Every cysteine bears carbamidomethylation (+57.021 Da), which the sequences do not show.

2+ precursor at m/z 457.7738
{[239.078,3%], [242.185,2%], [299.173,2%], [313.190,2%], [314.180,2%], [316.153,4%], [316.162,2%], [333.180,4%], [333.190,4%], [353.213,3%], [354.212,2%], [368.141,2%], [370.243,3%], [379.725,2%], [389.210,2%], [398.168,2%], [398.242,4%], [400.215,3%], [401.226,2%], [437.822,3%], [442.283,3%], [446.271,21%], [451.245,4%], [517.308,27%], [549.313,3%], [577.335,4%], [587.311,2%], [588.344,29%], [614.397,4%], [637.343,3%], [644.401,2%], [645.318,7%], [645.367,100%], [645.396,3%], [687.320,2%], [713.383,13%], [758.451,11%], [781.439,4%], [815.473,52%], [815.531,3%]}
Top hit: VGLGAALSAR
Estimated probability: 99%
PTMs: none; Error: -1.6 ppm; Explained intensity: 75%; Order not shown by the fragments: S8-R10
Ions assigned:
- y3, 333.19
- y4, 446.27
- y5, 517.31
- y6, 588.34
- y7, 645.37
- y8, 758.45
- y8++, 379.73
- y9, 815.47
- b5, 398.24
- y3-NH3, 316.16
- y7-H2O++, 314.18
- a3, 242.19
- a5, 370.24
- GLGA internal, 299.17

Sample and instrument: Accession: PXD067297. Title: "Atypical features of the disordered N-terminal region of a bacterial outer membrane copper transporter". Sample origin: Caulobacter vibrioides NA1000. Experimental condition: strain: NA1000; medium: PYE. Digestion of the proteins employed trypsin. Which instrument? timsTOF Pro.